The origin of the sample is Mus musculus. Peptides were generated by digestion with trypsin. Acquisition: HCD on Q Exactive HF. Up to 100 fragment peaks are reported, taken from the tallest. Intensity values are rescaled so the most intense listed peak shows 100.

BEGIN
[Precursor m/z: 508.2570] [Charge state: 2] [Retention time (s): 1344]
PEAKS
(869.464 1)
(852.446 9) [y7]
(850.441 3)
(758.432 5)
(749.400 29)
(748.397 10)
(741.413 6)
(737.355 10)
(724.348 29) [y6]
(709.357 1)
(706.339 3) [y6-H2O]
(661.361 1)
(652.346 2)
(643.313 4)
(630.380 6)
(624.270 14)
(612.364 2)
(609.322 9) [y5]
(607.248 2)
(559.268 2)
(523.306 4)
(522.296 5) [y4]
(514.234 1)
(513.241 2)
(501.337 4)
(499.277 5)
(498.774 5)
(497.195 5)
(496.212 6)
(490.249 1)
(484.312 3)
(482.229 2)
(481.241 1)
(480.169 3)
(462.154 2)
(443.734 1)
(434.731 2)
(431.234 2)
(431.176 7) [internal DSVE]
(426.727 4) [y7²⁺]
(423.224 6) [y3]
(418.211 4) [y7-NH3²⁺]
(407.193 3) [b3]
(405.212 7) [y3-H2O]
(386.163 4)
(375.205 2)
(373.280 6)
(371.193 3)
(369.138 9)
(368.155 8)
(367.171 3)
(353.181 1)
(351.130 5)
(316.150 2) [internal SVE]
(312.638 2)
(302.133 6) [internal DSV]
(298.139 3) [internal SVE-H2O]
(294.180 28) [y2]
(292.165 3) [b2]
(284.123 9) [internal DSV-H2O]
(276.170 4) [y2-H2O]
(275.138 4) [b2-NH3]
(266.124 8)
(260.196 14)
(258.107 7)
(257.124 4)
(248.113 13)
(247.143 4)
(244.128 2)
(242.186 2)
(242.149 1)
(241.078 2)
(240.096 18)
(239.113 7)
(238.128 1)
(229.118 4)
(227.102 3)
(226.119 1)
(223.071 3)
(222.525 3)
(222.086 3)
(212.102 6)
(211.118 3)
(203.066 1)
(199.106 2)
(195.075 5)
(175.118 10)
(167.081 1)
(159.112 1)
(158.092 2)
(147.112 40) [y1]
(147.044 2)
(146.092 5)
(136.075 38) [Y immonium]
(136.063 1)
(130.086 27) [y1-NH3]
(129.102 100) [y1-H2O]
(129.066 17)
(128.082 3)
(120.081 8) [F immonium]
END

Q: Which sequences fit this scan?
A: YKDSVEFK
Match probability: 0.99
Also possible: none

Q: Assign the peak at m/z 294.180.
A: m/z 294.180 is identified as y2, representing the last 2 residues (FK), charge 1+.